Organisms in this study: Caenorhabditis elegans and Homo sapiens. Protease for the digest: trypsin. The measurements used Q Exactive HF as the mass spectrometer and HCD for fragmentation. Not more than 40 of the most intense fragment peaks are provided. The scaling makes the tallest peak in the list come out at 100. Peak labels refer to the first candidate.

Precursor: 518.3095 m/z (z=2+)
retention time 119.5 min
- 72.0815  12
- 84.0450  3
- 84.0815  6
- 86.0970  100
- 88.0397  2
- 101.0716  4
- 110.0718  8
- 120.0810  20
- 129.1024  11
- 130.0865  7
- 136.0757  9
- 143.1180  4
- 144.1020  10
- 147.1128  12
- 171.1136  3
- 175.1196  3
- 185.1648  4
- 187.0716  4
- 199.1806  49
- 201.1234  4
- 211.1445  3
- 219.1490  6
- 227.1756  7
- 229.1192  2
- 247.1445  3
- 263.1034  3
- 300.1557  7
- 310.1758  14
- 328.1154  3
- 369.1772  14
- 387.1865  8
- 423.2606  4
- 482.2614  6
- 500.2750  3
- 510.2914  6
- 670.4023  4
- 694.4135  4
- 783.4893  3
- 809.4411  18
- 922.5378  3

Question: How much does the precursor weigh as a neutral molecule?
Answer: Evaluating 2 × (m/z − 1.00728) gives 1034.604 Da.

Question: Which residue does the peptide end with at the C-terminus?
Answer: The residue is lysine (K).

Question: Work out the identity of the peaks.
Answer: 147.1128 -> y1 +K, 310.1758 -> y2 +Y, 423.2606 -> y3 +L, 510.2914 -> y4 +S, 694.4135 -> y6 +AL, 809.4411 -> y7 +D, 227.1756 -> b2 +LI, 129.1024 -> y1-H2O, 130.0865 -> y1-NH3, 199.1806 -> a2, 187.0716 -> internal-DA, 201.1234 -> internal-LS, 229.1192 -> internal-ID, 300.1557 -> internal-IDA, 387.1865 -> internal-DALS, 84.0815 -> imm K-NH3, 86.0970 -> imm L/I, 88.0397 -> imm D, 136.0757 -> imm Y

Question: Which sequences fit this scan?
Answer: LIDALSLYK
Probability correct: 99%